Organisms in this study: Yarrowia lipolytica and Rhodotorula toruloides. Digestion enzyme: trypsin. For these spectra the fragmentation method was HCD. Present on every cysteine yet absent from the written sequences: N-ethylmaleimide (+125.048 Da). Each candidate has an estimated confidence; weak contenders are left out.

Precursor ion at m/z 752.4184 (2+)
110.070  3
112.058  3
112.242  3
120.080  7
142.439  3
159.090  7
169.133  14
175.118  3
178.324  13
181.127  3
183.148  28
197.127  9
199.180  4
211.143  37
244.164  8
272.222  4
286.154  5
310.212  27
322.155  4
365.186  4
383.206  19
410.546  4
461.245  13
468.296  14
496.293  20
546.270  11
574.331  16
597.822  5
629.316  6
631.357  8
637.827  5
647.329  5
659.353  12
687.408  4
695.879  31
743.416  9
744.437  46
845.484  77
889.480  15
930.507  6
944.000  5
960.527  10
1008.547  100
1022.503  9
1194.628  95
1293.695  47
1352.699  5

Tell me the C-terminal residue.
That is arginine (R).

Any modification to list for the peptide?
No modification to report.

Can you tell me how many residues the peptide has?
Residues: 13.

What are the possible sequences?
LPVWYTGILTNAR, firm

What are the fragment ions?
Imm-W = 159.090, int. PV-CO = 169.133, y1 = 175.118, a2 = 183.148, int. PV = 197.127, b2 = 211.143, int. VW = 286.154, b3 = 310.212, int. PVW = 383.206, y4 = 461.245, a4 = 468.296, b4 = 496.293, int. PVWY = 546.270, y5 = 574.331, y10^2 = 597.822, a5 = 631.357, b5 = 659.353, y6 = 687.408, y12^2 = 695.879, precursor-H2O^2 = 743.416, y7 = 744.437, y8 = 845.484, b8 = 930.507, y9 = 1008.547, y10 = 1194.628, y11 = 1293.695

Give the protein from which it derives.
BY PROTMAP: gi|472588676|gb|EMS26148.1| tubulin/FtsZ, GTPase domain containing protein [Rhodosporidium toruloides NP11] gi|647396465|emb|CDR38694.1| RHTO0S03e12266g1_1 [Rhodosporidium toruloides] (FGENESH: predicted gene_17.37, A0A0K3CQQ7, Rhodotorula toruloides), residues 158 to 170 (not unique: other genes encoding it, 1).